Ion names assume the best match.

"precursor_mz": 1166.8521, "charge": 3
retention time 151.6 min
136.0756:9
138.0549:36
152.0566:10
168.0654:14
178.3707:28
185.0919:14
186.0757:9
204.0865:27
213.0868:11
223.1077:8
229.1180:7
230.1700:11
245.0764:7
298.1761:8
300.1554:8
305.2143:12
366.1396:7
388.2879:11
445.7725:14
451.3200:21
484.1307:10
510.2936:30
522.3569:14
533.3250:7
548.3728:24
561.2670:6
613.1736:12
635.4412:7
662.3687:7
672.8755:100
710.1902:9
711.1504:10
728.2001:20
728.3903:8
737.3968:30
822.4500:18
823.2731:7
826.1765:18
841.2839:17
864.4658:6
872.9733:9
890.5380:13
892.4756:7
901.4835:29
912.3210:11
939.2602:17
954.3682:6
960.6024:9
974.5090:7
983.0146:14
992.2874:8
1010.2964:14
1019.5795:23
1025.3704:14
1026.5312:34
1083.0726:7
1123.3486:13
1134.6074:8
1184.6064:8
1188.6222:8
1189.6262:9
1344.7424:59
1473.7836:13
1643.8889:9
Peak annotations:
  451.32 y1
  548.37 y2
  890.54 y5
  445.77 y5^2+
  1019.58 y6
  510.29 y6^2+
  1134.61 y7
  1344.74 y9
  672.88 y9^2+
  1473.78 y10
  737.40 y10^2+
  1643.89 y12
  822.45 y12^2+
  872.97 y13^2+
  901.48 y14^2+
  983.01 y15^2+
  1026.53 y16^2+
  1083.07 y17^2+
  185.09 b2
  298.18 b3
  728.39 y10-H2O^2+
  864.47 y13-NH3^2+
  892.48 y14-H2O^2+
  974.51 y15-NH3^2+
  1188.62 y19-NH3^2+
  1123.35 b10-H3PO4
  229.12 int(LD)
  245.08 int(DE)
  300.16 int(ALD)
  136.08 imm Y
  305.21 tag ion
Assignment: (+42.01)-AALDS(+79.97)DS(+79.97)DEDLISYGTGLEPLDEGERPK(+304.21) - 0.99
Elemental formula: C136[13C]7H227N33[15N]2O62P2; Monoisotopic mass: 3497.5337 Da; Bonds covered: 15 of 27; Protein's organism: Mus musculus; Neutral mass: 3497.534 Da; Order taken from the database: A1-A2, D4-L11, G17-L18, P20-L21, G24-R26

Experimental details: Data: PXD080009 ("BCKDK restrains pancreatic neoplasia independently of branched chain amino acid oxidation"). This sample is of Mus musculus origin. Mouse pancreas tissue from a KRAS G12D PanIN model was analysed to study the role of BCKDK and BCKDH complex loss in pancreatic neoplasia. Phosphopeptides were enriched and quantified with TMT 16-plex labelling. Sample conditions: material: pancreas tissue; extract: phosphopeptide enrichment (Fe-NTA). Digest: trypsin. The fragmentation method was HCD, and the measurements were made on Orbitrap Fusion Lumos.